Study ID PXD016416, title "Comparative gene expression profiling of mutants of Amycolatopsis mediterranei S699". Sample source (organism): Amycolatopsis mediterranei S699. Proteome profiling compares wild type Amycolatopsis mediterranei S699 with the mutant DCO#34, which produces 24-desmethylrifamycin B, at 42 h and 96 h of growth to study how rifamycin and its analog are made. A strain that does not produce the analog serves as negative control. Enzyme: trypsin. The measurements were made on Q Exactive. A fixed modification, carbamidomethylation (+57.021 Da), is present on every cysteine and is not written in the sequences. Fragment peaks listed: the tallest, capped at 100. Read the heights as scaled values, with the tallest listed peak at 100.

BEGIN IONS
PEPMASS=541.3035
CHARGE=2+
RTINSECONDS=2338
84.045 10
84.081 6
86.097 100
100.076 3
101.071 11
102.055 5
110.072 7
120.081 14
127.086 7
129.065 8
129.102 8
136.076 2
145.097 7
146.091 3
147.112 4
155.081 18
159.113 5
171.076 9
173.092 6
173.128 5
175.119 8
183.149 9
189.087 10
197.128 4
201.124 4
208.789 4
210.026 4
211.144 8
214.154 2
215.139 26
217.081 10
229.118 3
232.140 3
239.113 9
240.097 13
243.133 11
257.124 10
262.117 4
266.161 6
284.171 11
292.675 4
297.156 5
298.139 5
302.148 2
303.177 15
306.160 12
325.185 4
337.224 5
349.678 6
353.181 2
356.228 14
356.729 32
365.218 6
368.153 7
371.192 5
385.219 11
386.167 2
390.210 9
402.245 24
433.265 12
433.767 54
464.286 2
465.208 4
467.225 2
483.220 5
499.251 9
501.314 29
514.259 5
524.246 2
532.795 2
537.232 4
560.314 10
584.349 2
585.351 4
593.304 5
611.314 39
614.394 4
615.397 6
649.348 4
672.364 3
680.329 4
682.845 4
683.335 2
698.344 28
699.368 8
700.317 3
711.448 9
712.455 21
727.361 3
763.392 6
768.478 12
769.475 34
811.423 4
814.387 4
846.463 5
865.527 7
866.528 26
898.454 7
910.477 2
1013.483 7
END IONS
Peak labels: imm L/I 86.097, y5 501.314, y4 402.245, y3 303.177, y7(2+) 356.228, y8 768.478, y9(2+) 433.265, y4-NH3 385.219, b2 217.081, a2 189.087, y7 711.448, y1 175.119, y9 865.527, internal PGPI 365.218, y6 614.394, internal PGPIV 464.286, p-NH3(2+) 532.795
Best candidate: TDPGPIVVGAR (confidence 99%)
Precursor mass error: -0.3 ppm
Matched intensity: 28%
Backbone bonds with an ion: 8 of 10
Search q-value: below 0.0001
Species: Amycolatopsis mediterranei
Looks chimeric with: LEQQIDSLSPETHK (3+, m/z 542.28): y1 147.112, b2 243.133, y2 284.171, b3 371.192, b4 499.251, y4 514.259, y5 611.314, y6 698.344, b6 727.361, y7 811.423, b7 814.387, y8 898.454, y9 1013.483